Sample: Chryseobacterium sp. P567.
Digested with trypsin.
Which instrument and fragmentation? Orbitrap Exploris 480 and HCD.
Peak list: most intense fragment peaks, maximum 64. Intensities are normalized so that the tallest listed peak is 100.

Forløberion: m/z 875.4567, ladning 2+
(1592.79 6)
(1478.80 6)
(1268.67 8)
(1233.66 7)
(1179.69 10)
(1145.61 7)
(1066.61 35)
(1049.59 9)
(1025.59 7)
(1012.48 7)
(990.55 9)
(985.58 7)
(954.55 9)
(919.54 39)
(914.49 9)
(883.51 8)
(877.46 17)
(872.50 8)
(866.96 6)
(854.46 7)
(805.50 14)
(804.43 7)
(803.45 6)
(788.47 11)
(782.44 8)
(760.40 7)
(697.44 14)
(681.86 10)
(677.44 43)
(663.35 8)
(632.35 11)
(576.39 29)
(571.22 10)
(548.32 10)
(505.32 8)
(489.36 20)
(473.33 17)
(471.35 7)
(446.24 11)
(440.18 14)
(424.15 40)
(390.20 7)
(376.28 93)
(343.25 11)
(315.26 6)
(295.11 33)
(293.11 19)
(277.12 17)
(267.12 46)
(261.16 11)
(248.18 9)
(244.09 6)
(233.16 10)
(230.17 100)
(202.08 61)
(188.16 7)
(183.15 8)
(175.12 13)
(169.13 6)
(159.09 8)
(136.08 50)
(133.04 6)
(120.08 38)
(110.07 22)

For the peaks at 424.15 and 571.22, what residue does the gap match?
The gap comes to 147.07. The residue that fits is phenylalanine (F), residue mass 147.07.

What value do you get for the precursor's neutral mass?
1748.899 Da = 2 × (m/z − 1.00728).

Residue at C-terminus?
Lysine, i.e. K.

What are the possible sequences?
  MYEFLFNQTSIK(tmt)	99%

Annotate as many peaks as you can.
376.28 y_1, 489.36 y_2, 576.39 y_3, 677.44 y_4, 805.50 y_5, 919.54 y_6, 1066.61 y_7, 1179.69 y_8, 295.11 b_2, 424.15 b_3, 571.22 b_4, 471.35 y_2-H2O, 788.47 y_5-NH3, 1049.59 y_7-NH3, 267.12 a_2, 233.16 internal-FL-CO, 261.16 internal-FL, 277.12 internal-EF, 293.11 internal-YE, 390.20 internal-EFL, 440.18 internal-YEF, 120.08 imm(F), 136.08 imm(Y), 230.17 cleaved tag

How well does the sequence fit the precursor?
The m/z should be 875.4578 in theory, so the error is -1.2 ppm.

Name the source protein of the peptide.
Alpha/beta hydrolase (EG352_08190, A0AAD0YV85, Chryseobacterium indologenes), residues 167 to 178 (not unique: other genes encoding it, 2).

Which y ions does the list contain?
y1, y2, y3, y4, y5, y6, y7 and y8.